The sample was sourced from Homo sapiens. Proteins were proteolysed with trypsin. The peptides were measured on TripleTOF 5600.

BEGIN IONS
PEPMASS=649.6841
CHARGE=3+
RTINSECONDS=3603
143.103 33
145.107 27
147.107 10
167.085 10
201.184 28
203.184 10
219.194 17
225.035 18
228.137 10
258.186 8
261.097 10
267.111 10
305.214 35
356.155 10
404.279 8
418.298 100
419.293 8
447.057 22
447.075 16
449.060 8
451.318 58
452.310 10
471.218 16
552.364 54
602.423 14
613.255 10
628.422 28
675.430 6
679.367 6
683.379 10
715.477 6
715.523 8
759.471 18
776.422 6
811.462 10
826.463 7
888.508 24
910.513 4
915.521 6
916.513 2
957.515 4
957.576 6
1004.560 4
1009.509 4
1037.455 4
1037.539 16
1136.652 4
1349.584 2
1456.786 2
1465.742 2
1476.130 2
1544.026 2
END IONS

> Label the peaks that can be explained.
| m/z | ion |
|---|---|
| 451.318 | y1 +K(itraq8) |
| 552.364 | y2 +T |
| 811.462 | y4 +QM |
| 418.298 | b1 +(itraq8)-L |
| 628.422 | b3 +PL |
| 759.471 | b4 +M |
| 888.508 | b5 +E |
| 305.214 | tag ion |

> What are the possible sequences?
- (itraq8)-LPLMEC(mmts)VQMTK(itraq8): 99%

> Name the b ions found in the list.
b1, b3, b4 and b5.